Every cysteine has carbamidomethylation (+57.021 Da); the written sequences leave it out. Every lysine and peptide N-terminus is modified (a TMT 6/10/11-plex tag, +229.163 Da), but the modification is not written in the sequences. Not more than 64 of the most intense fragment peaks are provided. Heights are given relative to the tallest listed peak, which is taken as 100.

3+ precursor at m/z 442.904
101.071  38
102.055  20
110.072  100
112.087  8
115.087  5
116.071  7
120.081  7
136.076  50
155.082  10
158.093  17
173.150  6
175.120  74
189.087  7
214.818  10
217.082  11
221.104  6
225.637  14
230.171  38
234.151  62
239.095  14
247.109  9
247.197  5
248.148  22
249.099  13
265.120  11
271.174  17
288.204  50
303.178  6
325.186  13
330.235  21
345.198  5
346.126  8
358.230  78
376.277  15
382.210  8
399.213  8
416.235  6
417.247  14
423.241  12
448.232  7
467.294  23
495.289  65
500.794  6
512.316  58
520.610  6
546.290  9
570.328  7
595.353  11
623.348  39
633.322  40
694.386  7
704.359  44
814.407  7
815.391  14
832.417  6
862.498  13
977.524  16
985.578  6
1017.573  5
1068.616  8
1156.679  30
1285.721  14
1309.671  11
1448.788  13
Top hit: QHQASEEIR, very high, 99%
Modifications: only the fixed ones
Elemental formula: C52[13C]4H92N17[15N]O19
Calculated mass: 1325.6891 Da
Fragment ions: imm Q 101.071, imm E 102.055, imm H 110.072, imm R-17 112.087, y1-17 158.093, y1 175.120, internal-SE-28 189.087, internal-SE 217.082, whole tag 230.171, b2^2 248.148, y2-17 271.174, y2 288.204, a1 330.235, internal-SEE 346.126, b1 358.230, b5-18^2 382.210, y3 417.247, a2 467.294, b2 495.289, y4 546.290, a3 595.353, b3 623.348, y5 633.322, b4 694.386, y6 704.359, y7-18 814.407, y7-17 815.391, y7 832.417

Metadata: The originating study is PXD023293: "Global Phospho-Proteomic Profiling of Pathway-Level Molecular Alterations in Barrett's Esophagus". The specimen is from Homo sapiens. The sample: material: esophageal biopsy; multiplexed: Barrett's esophagus, paired adjacent normal and non-Barrett's control biopsies. The digesting enzyme was trypsin. Instrument for these spectra: Q Exactive HF-X. The software merged each recognised isotope cluster into one peak at charge 1.